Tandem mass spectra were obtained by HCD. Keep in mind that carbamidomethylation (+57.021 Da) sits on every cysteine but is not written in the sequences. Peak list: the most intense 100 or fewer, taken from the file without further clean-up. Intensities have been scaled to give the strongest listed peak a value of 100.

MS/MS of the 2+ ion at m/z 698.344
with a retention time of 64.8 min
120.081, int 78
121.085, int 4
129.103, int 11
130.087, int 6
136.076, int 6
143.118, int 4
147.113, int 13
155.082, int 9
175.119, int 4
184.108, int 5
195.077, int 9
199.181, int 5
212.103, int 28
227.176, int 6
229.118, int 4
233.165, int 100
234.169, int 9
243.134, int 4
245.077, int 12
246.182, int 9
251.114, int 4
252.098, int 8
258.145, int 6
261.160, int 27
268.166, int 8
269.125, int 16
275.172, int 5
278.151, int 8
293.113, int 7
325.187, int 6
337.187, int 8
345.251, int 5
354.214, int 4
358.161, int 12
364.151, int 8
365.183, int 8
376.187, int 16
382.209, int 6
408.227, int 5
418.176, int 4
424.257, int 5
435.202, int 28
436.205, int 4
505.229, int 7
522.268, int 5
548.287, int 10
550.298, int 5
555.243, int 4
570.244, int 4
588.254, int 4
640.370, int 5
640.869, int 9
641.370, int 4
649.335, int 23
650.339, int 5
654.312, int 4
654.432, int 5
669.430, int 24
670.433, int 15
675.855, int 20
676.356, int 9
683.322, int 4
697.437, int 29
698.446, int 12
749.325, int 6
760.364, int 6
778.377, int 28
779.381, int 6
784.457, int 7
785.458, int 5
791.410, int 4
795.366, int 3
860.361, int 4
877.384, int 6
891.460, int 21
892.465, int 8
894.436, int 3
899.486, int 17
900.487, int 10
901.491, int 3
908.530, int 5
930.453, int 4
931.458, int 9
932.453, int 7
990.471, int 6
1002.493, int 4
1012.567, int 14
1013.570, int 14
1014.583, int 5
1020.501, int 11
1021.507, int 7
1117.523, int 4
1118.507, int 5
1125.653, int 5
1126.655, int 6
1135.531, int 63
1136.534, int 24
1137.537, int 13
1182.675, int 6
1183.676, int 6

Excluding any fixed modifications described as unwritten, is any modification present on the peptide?
No reportable modification.

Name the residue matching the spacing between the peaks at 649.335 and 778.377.
The separation is 129.042, consistent with glutamate (E) at residue mass 129.043.

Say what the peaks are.
| m/z | ion |
|---|---|
| 147.113 | y(1) |
| 275.172 | y(2) |
| 435.202 | y(3) |
| 548.287 | y(4) |
| 649.335 | y(5) |
| 778.377 | y(6) |
| 891.460 | y(7) |
| 1020.501 | y(8) |
| 1135.531 | y(9) |
| 261.160 | b(2) |
| 376.187 | b(3) |
| 505.229 | b(4) |
| 129.103 | y(1)-H2O |
| 130.087 | y(1)-NH3 |
| 258.145 | y(2)-NH3 |
| 418.176 | y(3)-NH3 |
| 760.364 | y(6)-H2O |
| 1002.493 | y(8)-H2O |
| 1117.523 | y(9)-H2O |
| 1118.507 | y(9)-NH3 |
| 233.165 | a(2) |
| 229.118 | int ID |
| 243.134 | int EL |
| 245.077 | int DE |
| 358.161 | int IDE |
| 120.081 | immonium F |
| 121.085 | immonium F+i |
| 234.169 | a(2)+i |
| 436.205 | y(3)+i |
| 650.339 | y(5)+i |
| 779.381 | y(6)+i |
| 892.465 | y(7)+i |
| 1021.507 | y(8)+i |
| 1136.534 | y(9)+i |
| 1137.537 | y(9)+2i |

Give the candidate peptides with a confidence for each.
FIDELETLCQK
Confidence in the match: firm
Probably mixed in: NPGLLDDPNLVVK, 2+, precursor 697.39. Ions: b(2) 212.103, y(2) 246.182, b(3) 269.125, y(3) 345.251, b(4) 382.209, y(6) 669.430, y(7) 784.457, y(8) 899.486, y(9) 1012.567, y(10) 1125.653, y(11) 1182.675